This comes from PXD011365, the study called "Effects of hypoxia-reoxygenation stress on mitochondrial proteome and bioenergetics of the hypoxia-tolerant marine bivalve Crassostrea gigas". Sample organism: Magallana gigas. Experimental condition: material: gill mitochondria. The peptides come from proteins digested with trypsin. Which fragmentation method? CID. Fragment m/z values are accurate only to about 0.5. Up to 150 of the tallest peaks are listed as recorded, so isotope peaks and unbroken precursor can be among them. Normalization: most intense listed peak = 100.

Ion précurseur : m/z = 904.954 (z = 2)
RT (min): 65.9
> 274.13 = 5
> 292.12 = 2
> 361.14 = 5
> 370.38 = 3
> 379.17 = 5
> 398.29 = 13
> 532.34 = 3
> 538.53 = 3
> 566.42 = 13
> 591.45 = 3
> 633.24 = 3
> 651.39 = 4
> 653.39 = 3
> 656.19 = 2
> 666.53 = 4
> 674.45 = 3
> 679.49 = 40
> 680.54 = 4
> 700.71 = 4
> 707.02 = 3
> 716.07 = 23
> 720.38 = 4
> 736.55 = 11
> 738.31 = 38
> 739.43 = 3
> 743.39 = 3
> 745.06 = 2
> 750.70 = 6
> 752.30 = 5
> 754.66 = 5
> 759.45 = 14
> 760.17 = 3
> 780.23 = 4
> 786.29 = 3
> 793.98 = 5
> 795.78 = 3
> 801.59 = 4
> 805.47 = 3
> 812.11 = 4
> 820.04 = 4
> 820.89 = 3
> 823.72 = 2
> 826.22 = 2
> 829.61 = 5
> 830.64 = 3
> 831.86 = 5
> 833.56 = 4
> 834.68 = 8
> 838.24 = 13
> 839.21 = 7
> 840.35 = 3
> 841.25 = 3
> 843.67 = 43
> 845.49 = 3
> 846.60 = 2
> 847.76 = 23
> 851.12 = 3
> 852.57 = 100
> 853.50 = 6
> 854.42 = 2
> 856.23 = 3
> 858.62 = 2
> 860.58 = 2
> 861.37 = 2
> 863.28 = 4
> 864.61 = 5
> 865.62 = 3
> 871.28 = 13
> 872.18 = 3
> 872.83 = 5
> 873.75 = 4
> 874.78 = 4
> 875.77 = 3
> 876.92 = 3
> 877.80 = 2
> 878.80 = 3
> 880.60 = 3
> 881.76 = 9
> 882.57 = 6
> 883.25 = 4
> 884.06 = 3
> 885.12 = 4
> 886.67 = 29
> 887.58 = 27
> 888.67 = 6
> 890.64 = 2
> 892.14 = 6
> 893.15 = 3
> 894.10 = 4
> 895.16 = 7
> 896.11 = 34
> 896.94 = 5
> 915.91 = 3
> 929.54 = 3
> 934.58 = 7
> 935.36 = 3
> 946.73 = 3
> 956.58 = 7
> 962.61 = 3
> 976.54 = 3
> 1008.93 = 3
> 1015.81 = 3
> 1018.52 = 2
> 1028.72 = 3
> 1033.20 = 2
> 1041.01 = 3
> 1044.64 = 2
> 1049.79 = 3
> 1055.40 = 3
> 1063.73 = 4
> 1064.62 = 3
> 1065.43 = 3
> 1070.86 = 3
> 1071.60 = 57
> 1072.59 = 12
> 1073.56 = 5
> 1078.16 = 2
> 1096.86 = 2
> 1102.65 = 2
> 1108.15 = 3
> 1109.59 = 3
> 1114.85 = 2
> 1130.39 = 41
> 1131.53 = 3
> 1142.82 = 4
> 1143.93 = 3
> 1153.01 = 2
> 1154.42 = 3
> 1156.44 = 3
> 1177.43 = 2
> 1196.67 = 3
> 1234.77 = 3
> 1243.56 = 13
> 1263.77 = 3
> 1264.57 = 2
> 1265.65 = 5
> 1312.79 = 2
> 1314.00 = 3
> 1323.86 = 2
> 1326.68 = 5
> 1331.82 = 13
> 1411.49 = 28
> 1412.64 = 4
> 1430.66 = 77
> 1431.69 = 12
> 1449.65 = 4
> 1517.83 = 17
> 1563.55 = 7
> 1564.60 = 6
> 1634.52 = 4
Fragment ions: 292.12 y2, 379.17 y3, 738.31 y6, 1130.39 y10, 1243.56 y11, 1411.49 y13, 398.29 b3, 566.42 b5, 679.49 b6, 736.55 b7, 956.58 b9, 1071.60 b10, 1331.82 b12, 1430.66 b13, 716.07 b13++, 1517.83 b14, 759.45 b14++, 852.57 b15++, 720.38 y6-H2O, 843.67 b15-H2O++, 370.38 a3, 896.11 p-H2O++, 680.54 b6 isotope, 739.43 y6 isotope, 1072.59 b10 isotope, 1131.53 y10 isotope, 1431.69 b13 isotope
Assignment: RQLPAIGYGDPYVSWS (0.99)
Modified residues: none
Observed mass: 1807.893 Da
Residues whose order the peaks leave open: R1-L3, P4-A5, Y8-G9, P11-Y12